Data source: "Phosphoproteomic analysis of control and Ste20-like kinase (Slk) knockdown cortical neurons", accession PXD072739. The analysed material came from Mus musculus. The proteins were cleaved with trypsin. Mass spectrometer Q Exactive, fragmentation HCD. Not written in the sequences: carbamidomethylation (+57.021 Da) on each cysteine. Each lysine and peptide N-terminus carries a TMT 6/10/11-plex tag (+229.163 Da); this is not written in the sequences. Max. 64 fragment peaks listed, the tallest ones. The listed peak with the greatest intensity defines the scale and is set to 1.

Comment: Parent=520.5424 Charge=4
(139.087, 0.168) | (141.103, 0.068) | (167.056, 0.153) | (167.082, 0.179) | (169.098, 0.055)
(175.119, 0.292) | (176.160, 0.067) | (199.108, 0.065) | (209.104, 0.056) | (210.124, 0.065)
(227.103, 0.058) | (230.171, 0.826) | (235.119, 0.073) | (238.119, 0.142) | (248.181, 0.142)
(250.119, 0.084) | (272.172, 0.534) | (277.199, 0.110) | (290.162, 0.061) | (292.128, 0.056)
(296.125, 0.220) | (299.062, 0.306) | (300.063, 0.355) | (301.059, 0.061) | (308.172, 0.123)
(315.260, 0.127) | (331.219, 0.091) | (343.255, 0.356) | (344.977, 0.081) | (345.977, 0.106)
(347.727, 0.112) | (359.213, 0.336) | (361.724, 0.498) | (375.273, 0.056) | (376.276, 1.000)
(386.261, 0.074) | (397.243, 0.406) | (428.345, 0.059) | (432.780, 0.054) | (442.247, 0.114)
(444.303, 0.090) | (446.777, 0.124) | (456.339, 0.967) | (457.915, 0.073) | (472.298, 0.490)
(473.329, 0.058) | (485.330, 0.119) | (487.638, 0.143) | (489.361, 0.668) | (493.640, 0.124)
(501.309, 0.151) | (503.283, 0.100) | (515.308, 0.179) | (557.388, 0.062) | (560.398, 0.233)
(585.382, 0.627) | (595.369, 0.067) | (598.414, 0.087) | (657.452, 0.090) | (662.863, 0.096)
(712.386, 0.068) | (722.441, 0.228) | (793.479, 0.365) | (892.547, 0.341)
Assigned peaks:
m/z 376.276: y1 +K
m/z 489.361: y2 +L
m/z 560.398: y3 +A
m/z 657.452: y4 +P
m/z 359.213: b1 +E
m/z 472.298: b2 +L
m/z 585.382: b3 +L
m/z 722.441: b4 +H
m/z 361.724: b4++
m/z 793.479: b5 +A
m/z 397.243: b5++
m/z 892.547: b6 +V
m/z 446.777: b6++
m/z 515.308: b7++ +H
m/z 662.863: b10-H3PO4++
m/z 331.219: a1
m/z 444.303: a2
m/z 557.388: a3
m/z 141.103: internal-PA-CO
m/z 169.098: internal-PA
m/z 199.108: internal-PE-CO
m/z 209.104: internal-HA
m/z 227.103: internal-PE
m/z 235.119: internal-HP
m/z 308.172: internal-HAV
m/z 230.171: whole tag
Peptide: ELLHAVHPES[Phospho]PALK (99%)
Modified residues: phosphorylation on S10 | Formula: C86[13C]8H154N21[15N]2O27P | Monoisotopic mass: 2078.1331 Da | Error: +3.5 ppm | Intensity explained: 54% | Backbone bonds with an ion: 11 of 13 | Stretches of unproven order: P8-S10